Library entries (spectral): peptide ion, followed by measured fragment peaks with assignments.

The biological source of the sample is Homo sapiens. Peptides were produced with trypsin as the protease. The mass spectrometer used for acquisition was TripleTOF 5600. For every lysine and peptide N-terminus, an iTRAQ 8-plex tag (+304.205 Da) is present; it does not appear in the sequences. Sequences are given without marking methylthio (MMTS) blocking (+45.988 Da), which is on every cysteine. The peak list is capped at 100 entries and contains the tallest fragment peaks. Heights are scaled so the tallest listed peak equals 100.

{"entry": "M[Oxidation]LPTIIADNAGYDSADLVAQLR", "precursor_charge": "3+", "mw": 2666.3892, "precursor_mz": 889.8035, "mz": [107.026, 129.055, 131.070, 147.023, 149.038, 149.081, 151.035, 167.049, 169.046, 185.016, 187.009, 187.054, 187.099, 205.062, 205.112, 221.060, 223.075, 225.074, 241.041, 241.086, 243.036, 259.052, 261.048, 279.105, 288.208, 297.115, 315.079, 317.073, 335.080, 389.139, 409.123, 412.149, 451.319, 452.256, 465.043, 481.169, 485.231, 487.299, 508.331, 565.335, 586.361, 680.885, 699.459, 709.396, 745.420, 763.444, 812.526, 814.494, 843.475, 876.509, 885.519, 895.477, 972.556, 988.586, 989.602, 998.488, 1019.597, 1060.630, 1078.643, 1087.568, 1111.654, 1175.677, 1250.630, 1265.630, 1289.656, 1307.651, 1554.213], "relInt": [14, 37, 67, 39, 100, 25, 51, 48, 27, 16, 18, 11, 23, 18, 11, 14, 53, 21, 27, 39, 9, 16, 21, 9, 7, 9, 11, 7, 9, 9, 7, 9, 11, 18, 7, 11, 7, 30, 7, 21, 21, 27, 30, 7, 9, 9, 7, 18, 7, 28, 18, 9, 21, 7, 23, 5, 5, 25, 7, 39, 5, 5, 7, 5, 5, 30, 2], "ann": ["", "", "", "", "", "", "", "", "", "", "", "", "", "", "", "", "", "", "", "", "", "", "", "", "y2", "", "", "", "", "", "", "", "", "b1", "", "", "", "y4", "", "b2", "y5", "", "y6", "", "b4-H2O", "b4", "b5-CH4SO", "y7", "", "b5", "y8", "", "y9", "", "b6", "", "", "b7", "", "y10", "", "b8", "y11", "", "y12-H2O", "y12", ""]}
Certainty: 99%